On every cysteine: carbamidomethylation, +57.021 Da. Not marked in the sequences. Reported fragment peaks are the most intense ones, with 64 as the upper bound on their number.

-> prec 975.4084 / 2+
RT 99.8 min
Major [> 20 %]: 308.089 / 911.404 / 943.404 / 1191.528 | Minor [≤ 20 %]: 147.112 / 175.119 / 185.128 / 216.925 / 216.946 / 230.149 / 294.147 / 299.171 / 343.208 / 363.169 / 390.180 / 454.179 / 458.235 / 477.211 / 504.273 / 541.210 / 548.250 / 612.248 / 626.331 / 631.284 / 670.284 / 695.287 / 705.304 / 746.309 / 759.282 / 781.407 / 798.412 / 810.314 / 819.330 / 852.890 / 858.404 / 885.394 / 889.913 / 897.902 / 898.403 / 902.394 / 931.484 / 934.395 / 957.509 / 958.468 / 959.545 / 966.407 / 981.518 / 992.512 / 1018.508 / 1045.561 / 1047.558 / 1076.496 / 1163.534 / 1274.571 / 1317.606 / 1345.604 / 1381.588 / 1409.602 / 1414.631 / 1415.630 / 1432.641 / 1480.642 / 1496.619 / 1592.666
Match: LAEQAERYDDM[Oxidation]ASCM[Oxidation]K
Match probability: 0.99
Chemical formula: C77H124N22O31S3; Bonds covered: 9 of 15; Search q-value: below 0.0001; Protein: 14-3-3 protein theta (ywhaqb, Q803M8); Organism: Danio rerio; Order not fixed by the main ion series: L1-A2, E3-R7, Y8-D9
Peak assignments: {"y(1)": 147.11, "b(2)": 185.13, "y(2)-CH4SO": 230.15, "y(2)": 294.15, "y(3)-CH4SO": 390.18, "y(3)": 454.18, "y(4)-CH4SO": 477.21, "y(4)": 541.21, "y(5)-CH4SO": 548.25, "y(5)": 612.25, "y(6)-CH4SO": 695.29, "b(12)^2": 705.30, "y(6)": 759.28, "b(7)": 798.41, "y(13)-NH3^2": 810.31, "prec-CH4SO^2": 943.40, "prec-H2O^2": 966.41, "b(9)": 1076.50, "a(10)": 1163.53, "b(10)": 1191.53, "b(11)-CH4SO": 1274.57, "b(12)-CH4SO": 1345.60, "b(12)": 1409.60, "b(13)-CH4SO": 1432.64, "b(13)": 1496.62, "b(14)-CH4SO": 1592.67}

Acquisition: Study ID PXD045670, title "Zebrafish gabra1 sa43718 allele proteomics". Sample: Danio rerio. The sample: material: whole brain homogenate. The proteins underwent trypsin digestion. Mass spectrometer used: Q Exactive.